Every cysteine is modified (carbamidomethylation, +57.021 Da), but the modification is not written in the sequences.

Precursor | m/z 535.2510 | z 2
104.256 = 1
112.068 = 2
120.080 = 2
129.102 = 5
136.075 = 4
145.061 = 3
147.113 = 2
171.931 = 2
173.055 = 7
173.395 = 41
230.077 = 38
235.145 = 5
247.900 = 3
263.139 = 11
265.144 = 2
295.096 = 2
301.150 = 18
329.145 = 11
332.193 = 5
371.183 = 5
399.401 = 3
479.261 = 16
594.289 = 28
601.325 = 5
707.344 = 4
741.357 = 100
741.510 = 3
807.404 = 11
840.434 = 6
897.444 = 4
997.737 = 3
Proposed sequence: DGGVFN[+0.9840]FGGAK (0.99)
Modified residues: deamidation on N6
Molecular formula: C48H68N12O16
Calculated monoisotopic mass: 1068.4876 Da
Cleavages seen: 7 of 10
Source protein: SCP domain-containing protein (FEAC_26540, A0A0D8FR53)
Taxon: Ferrimicrobium acidiphilum
Order not fixed by the main ion series: D1-G2, G8-A10
Annotated peaks: 741.357 y7+ | 230.077 b3+ | 594.289 y6+ | 301.150 a4+ | 479.261 y5+ | 329.145 b4+ | 173.055 b2+ | 332.193 y4+ | 129.102 y1-H2O+ | 371.183 y7++ | 897.444 y9+ | 145.061 a2+ | 147.113 y1+ | 120.080 immonium F

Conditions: In terms of species, the sample is from Ferrimicrobium acidiphilum DSM 19497. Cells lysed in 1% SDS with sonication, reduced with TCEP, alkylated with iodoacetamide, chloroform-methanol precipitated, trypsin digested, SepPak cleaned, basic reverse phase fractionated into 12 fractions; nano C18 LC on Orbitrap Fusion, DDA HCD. Recorded for this sample: run type: fraction series; strain: DSM 19497; material: cells; fraction: basic reverse phase fraction 07. The digest was prepared with trypsin. Setup: Orbitrap Fusion, HCD.